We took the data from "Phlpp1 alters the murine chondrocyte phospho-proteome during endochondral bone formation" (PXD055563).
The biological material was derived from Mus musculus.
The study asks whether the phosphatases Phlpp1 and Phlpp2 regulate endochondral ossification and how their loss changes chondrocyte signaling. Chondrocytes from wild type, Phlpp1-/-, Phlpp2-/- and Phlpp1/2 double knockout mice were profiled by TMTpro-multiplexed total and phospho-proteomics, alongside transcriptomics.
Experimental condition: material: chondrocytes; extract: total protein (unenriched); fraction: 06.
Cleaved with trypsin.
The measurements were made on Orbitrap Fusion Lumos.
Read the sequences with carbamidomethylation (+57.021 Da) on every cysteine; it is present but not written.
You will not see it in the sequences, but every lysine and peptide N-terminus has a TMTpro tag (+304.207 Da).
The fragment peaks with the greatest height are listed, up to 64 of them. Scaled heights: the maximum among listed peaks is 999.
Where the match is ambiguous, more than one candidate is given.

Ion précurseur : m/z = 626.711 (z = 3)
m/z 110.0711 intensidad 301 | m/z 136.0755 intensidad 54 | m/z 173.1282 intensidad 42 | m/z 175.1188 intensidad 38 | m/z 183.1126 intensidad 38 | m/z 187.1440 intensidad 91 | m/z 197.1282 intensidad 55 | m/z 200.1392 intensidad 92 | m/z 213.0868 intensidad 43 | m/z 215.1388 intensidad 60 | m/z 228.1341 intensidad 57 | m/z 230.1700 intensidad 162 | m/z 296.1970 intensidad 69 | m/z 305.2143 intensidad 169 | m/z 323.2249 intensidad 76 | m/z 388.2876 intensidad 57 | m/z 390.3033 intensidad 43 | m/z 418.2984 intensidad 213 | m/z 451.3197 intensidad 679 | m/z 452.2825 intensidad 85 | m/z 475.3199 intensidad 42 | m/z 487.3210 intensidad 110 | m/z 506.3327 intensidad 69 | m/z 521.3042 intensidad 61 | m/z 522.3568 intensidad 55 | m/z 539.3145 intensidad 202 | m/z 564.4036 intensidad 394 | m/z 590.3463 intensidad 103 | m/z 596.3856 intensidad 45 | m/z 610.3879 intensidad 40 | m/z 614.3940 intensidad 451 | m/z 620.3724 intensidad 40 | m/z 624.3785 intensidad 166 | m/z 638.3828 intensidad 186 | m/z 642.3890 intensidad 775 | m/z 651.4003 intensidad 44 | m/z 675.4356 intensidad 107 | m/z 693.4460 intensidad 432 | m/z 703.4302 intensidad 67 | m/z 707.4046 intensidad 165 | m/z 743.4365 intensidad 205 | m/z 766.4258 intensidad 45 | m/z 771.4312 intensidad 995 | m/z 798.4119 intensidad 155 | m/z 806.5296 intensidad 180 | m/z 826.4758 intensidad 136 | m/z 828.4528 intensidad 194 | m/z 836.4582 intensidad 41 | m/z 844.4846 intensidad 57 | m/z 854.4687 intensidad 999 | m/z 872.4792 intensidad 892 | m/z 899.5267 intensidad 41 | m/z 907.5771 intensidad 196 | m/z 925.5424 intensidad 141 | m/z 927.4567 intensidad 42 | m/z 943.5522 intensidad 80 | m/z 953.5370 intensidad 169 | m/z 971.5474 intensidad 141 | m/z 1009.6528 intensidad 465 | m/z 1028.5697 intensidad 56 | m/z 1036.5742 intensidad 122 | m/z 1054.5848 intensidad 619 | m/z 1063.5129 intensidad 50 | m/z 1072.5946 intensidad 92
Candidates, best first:
1) LSHETVTIELK (prob. 0.99)
Elemental formula: C72[13C]14H146N16[15N]4O25 | Matched intensity: 72% | Species: Mus musculus | Observed mass: 1877.111 Da | Residues whose order the peaks leave open: S2-H3
Marked peaks: imm(H) at 110.0711 | internal-TI-CO at 187.1440 | internal-TI-H2O at 197.1282 | internal-TI at 215.1388 | intact tag at 305.2143 | a1 at 390.3033 | b1 at 418.2984 | y1 at 451.3197 | b2-H2O at 487.3210 | y2 at 564.4036 | a3 at 614.3940 | b3-H2O at 624.3785 | b3 at 642.3890 | y3-H2O at 675.4356 | y3 at 693.4460 | a4 at 743.4365 | b4 at 771.4312 | y4 at 806.5296 | a5 at 844.4846 | b5-H2O at 854.4687 | b5 at 872.4792 | y5 at 907.5771 | a6 at 943.5522 | b6-H2O at 953.5370 | b6 at 971.5474 | b7-H2O at 1054.5848 | b7 at 1072.5946